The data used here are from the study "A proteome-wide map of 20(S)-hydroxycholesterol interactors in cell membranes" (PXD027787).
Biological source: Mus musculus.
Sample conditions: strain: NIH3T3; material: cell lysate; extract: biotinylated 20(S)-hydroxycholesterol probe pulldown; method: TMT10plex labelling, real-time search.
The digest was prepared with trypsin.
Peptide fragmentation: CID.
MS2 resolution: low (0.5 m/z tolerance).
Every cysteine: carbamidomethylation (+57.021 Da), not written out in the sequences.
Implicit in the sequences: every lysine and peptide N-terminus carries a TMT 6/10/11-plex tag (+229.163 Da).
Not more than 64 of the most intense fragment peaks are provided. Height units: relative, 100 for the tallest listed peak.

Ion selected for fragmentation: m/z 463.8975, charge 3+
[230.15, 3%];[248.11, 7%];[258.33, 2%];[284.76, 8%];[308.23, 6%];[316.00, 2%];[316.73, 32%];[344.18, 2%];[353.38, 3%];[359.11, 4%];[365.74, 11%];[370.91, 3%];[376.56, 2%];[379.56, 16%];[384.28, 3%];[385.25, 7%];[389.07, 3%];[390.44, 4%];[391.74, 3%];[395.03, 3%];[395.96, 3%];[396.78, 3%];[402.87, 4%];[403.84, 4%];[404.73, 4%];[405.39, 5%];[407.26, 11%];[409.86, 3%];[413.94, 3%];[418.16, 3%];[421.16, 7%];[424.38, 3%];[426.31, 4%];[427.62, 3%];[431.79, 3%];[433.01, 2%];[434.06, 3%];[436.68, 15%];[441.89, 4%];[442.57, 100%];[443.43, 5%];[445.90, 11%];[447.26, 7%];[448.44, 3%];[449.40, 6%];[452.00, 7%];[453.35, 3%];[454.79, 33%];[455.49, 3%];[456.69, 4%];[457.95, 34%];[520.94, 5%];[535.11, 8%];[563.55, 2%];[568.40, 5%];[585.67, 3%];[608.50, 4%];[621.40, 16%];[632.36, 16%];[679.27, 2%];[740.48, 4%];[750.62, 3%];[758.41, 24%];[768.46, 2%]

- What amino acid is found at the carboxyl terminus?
  That is arginine (R).

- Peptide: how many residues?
  It has 9 residues.

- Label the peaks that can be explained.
  y3 +VM[Oxidation]R at 421.16 | y5 +PN at 632.36 | y5++ at 316.73 | y7++ +DH at 442.57 | b3 +EFD at 621.40 | b4 +H at 758.41 | b4++ at 379.56 | prec-H2O+++ at 457.95

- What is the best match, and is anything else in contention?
  - EFDHPNVM[Oxidation]R - 99%

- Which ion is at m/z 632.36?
  mz=632.36; ion=y5; description=the last 5 residues (PNVMR), charge 1+

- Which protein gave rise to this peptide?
  Tyrosine-protein kinase receptor UFO (Axl, Q00993), residues 585 to 593.